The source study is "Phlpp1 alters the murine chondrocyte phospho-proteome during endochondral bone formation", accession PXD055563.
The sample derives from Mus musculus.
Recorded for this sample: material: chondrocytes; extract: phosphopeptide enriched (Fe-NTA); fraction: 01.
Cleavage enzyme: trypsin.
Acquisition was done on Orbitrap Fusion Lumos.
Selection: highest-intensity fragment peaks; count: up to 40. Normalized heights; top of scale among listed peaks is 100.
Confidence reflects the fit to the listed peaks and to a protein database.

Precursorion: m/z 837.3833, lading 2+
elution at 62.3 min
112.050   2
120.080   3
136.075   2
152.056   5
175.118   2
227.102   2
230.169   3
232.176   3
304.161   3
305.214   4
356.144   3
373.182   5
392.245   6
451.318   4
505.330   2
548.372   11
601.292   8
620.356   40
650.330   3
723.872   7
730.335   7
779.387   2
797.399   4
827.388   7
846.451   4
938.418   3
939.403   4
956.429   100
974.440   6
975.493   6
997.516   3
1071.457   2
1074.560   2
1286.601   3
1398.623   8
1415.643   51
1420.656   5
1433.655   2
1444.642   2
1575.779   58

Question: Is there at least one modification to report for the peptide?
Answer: Yes, the following: a TMTpro tag on the N-terminus and phosphorylation on S9.

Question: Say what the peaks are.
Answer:
304.161	y2 +RE
392.245	b1 +[TMTpro]-S
505.330	b2 +I
620.356	b3 +D
846.451	b5 +PE
975.493	b6 +E
1074.560	b7 +V
373.182	y3-H3PO4
601.292	y5-H3PO4
730.335	y6-H3PO4
956.429	y8-H3PO4
1071.457	y9-H3PO4
227.102	int PE
356.144	int PEE
305.214	tag ion

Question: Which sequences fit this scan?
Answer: {"[TMTpro]-SIDPEEVES[Phospho]RE": "near certain, 99%"}